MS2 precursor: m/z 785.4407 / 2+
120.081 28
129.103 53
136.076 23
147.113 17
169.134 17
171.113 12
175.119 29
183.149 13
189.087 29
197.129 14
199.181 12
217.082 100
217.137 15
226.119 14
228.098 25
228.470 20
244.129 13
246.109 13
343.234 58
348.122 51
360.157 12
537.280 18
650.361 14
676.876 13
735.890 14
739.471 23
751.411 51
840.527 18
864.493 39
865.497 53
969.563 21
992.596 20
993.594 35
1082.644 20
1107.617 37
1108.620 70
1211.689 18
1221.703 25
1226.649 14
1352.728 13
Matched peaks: 147.113 (y1); 343.234 (y3); 739.471 (y7); 840.527 (y8); 969.563 (y9); 1082.644 (y10); 1211.689 (y11); 189.087 (b2); 246.109 (b3); 129.103 (y1-H2O); 228.098 (b3-H2O)
Plausible peptides:
#1 STGLELETPSLVPVK	near certain, 99%
Mods: none | Molecular formula: C70H120N16O24 | Mass error: +0.5 ppm | Explained intensity: 27% | Cleavages seen: 9 of 14 | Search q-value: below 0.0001 | Source protein: Serine/threonine-protein phosphatase 1 regulatory subunit 10 (PPP1R10, Q96QC0) | Order not fixed by the main ion series: S1-T2, P9-V12, P13-V14

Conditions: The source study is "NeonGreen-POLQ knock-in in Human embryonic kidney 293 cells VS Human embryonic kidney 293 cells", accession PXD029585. Source species: Homo sapiens. Sample details: strain: HEK-293T; material: nuclear extract; extract: mNeonGreen-Trap immunoprecipitation. Digestion was done with trypsin. Peptides were fragmented with HCD and the spectra were recorded on Orbitrap Exploris 480.